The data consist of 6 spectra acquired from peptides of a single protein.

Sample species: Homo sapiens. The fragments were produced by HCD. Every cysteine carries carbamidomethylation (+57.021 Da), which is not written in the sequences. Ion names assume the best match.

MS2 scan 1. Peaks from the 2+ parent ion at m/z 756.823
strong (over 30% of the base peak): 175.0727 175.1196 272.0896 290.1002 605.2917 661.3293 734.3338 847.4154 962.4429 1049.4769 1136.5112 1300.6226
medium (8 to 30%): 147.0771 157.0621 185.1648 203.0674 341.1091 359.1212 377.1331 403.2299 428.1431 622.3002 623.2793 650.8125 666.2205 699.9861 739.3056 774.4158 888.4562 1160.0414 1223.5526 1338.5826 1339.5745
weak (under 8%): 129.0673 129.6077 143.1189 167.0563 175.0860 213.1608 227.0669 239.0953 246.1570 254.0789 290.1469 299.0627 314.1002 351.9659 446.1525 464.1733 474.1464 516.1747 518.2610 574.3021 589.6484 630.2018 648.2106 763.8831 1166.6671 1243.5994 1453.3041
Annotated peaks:
* 175.1196 = y1 +R
* 290.1469 = y2 +D
* 403.2299 = y3 +L
* 518.2610 = y4 +D
* 605.2917 = y5 +S
* 734.3338 = y6 +E
* 847.4154 = y7 +I
* 962.4429 = y8 +D
* 1049.4769 = y9 +S
* 1136.5112 = y10 +S
* 1223.5526 = y11 +S
* 1338.5826 = y12 +D
* 175.0727 = b2 +SS
* 290.1002 = b3 +D
* 377.1331 = b4 +S
* 666.2205 = b7 +SSD
* 157.0621 = b2-H2O
* 272.0896 = b3-H2O
* 359.1212 = b4-H2O
* 446.1525 = b5-H2O
* 648.2106 = b7-H2O
* 147.0771 = a2
* 203.0674 = internal SD
* 1339.5745 = y12 iso1
Peptide call: SSDSSSDIESDLDR (99%)

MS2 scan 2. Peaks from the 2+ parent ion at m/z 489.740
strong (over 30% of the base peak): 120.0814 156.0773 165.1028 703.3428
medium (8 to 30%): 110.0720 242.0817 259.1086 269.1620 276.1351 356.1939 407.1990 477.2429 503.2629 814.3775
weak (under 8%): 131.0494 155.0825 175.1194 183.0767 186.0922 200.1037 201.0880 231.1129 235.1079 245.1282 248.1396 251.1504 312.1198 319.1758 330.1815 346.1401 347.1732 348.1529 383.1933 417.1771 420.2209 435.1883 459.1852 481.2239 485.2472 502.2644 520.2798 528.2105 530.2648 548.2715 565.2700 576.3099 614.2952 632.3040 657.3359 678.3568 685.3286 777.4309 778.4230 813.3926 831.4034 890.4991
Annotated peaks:
* 156.0773 = y1 +H
* 269.1620 = y2 +L
* 356.1939 = y3 +S
* 503.2629 = y4 +F
* 632.3040 = y5 +E
* 703.3428 = y6 +A
* 831.4034 = y7 +Q
* 276.1351 = b2 +FQ
* 347.1732 = b3 +A
* 251.1504 = y2-H2O
* 485.2472 = y4-H2O
* 614.2952 = y5-H2O
* 685.3286 = y6-H2O
* 813.3926 = y7-H2O
* 814.3775 = y7-NH3
* 407.1990 = y7-H2O++
* 259.1086 = b2-NH3
* 459.1852 = b4-NH3
* 248.1396 = a2
* 319.1758 = a3
* 481.2239 = precursor-NH3++
* 183.0767 = internal AE-H2O
* 200.1037 = internal QA
* 201.0880 = internal AE
* 235.1079 = internal FS
* 435.1883 = internal AEFS
* 110.0720 = imm H
* 120.0814 = imm F
Peptide call: FQAEFSLH (99%)

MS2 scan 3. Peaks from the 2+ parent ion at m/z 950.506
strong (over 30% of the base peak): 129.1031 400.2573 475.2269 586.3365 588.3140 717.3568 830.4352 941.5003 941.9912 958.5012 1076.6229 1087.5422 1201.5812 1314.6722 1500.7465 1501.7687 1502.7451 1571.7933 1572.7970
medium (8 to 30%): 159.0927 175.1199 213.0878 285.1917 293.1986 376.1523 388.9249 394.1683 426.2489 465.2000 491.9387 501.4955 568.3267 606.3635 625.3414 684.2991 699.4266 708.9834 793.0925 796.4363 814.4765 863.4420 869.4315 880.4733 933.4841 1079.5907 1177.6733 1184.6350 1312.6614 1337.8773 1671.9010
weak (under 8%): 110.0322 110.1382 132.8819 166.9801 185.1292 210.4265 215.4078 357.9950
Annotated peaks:
* 175.1199 = y1 +R
* 475.2269 = y4 +GNE
* 588.3140 = y5 +L
* 717.3568 = y6 +E
* 830.4352 = y7 +L
* 958.5012 = y8 +Q
* 1087.5422 = y9 +E
* 1201.5812 = y10 +N
* 1314.6722 = y11 +L
* 1500.7465 = y12 +W
* 1571.7933 = y13 +A
* 400.2573 = b4
* 586.3365 = b5 +W
* 699.4266 = b6 +L
* 863.4420 = b15++
* 568.3267 = b5-H2O
* 796.4363 = b7-NH3
* 941.5003 = precursor-H2O++
* 941.9912 = precursor-NH3++
* 159.0927 = imm W
* 1572.7970 = y13 iso1
Peptide call: KTVAWLNEQLELGNER (99%)

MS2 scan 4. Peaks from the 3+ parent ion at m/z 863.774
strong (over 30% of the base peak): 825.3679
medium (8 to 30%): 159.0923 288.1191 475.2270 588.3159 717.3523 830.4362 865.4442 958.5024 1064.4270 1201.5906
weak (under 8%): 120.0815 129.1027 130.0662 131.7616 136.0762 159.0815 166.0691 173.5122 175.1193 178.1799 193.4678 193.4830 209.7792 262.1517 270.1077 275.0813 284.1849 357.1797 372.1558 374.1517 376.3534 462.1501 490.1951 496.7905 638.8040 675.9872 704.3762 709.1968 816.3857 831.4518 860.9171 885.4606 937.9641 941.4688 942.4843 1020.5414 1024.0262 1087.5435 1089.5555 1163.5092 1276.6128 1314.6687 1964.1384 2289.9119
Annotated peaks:
* 175.1193 = y1 +R
* 475.2270 = y4 +GNE
* 588.3159 = y5 +L
* 717.3523 = y6 +E
* 830.4362 = y7 +L
* 958.5024 = y8 +Q
* 1087.5435 = y9 +E
* 1201.5906 = y10 +N
* 1314.6687 = y11 +L
* 288.1191 = b3 +ASE
* 490.1951 = b5 +MA
* 1089.5555 = b11
* 941.4688 = y8-NH3
* 270.1077 = b3-H2O
* 357.1797 = internal LNE
* 159.0923 = imm W
Peptide call: ASEMAISKTVAWLNEQLELGNER (99%)

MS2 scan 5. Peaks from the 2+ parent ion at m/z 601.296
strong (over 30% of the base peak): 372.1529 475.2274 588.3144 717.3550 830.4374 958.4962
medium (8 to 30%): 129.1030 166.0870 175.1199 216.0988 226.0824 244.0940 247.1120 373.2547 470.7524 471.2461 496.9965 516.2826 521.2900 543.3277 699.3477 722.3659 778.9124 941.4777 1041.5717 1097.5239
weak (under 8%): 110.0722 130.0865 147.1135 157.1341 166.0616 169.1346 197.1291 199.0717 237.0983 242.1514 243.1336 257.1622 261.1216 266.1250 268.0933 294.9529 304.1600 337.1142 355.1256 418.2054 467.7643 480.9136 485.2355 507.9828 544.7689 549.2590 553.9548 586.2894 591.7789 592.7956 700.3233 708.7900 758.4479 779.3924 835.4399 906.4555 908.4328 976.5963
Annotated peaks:
* 175.1199 = y1 +R
* 304.1600 = y2 +E
* 418.2054 = y3 +N
* 475.2274 = y4 +G
* 588.3144 = y5 +L
* 717.3550 = y6 +E
* 830.4374 = y7 +L
* 958.4962 = y8 +Q
* 244.0940 = b2 +NE
* 372.1529 = b3 +Q
* 485.2355 = b4 +L
* 699.3477 = y6-H2O
* 700.3233 = y6-NH3
* 941.4777 = y8-NH3
* 470.7524 = y8-H2O++
* 471.2461 = y8-NH3++
* 226.0824 = b2-H2O
* 355.1256 = b3-NH3
* 216.0988 = a2
* 242.1514 = internal QL
* 243.1336 = internal LE
Peptide call: NEQLELGNER (99%)

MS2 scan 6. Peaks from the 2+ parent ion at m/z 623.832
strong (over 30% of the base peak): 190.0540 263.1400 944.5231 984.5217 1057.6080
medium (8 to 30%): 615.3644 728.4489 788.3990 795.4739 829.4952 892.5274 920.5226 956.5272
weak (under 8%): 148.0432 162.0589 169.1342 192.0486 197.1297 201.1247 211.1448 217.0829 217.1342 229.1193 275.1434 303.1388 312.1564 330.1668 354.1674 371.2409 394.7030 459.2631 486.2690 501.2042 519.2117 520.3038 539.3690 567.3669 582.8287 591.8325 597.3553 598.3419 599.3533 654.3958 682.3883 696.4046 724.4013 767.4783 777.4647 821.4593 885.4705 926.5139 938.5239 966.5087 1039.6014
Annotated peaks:
* 263.1400 = y2 +PF
* 459.2631 = y4 +PV
* 615.3644 = y5 +R
* 728.4489 = y6 +L
* 829.4952 = y7 +T
* 944.5231 = y8 +D
* 1057.6080 = y9 +I
* 190.0540 = b1 +(ac)-M(ox)
* 303.1388 = b2 +I
* 519.2117 = b4 +DT
* 788.3990 = b6 +LR
* 394.7030 = b6++
* 984.5217 = b8 +PV
* 598.3419 = y5-NH3
* 926.5139 = y8-H2O
* 1039.6014 = y9-H2O
* 520.3038 = y9-H2O++
* 354.1674 = b3-CH4SO
* 501.2042 = b4-H2O
* 724.4013 = b6-CH4SO
* 821.4593 = b7-CH4SO
* 920.5226 = b8-CH4SO
* 966.5087 = b8-H2O
* 162.0589 = a1
* 275.1434 = a2
* 956.5272 = a8
* 591.8325 = precursor-CH4SO++
* 169.1342 = internal PV-CO
* 197.1297 = internal PV
* 201.1247 = internal ID-CO
* 217.0829 = internal DT
* 229.1193 = internal ID
* 312.1564 = internal IDT-H2O
* 330.1668 = internal IDT
* 371.2409 = internal TLR
* 486.2690 = internal DTLR
Peptide call: (ac)-M(ox)IDTLRPVPF (99%)

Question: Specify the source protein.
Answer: Dual specificity protein phosphatase 6 (DUSP6, Q16828).

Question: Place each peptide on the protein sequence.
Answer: MIDTLRPVPF (1-10), ASEMAISKTVAWLNEQLELGNER (11-33), KTVAWLNEQLELGNER (18-33), NEQLELGNER (24-33), FQAEFSLH (139-146), SSDSSSDIESDLDR (173-186).

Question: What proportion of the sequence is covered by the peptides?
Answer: 55 of 381 residues, which is 14%.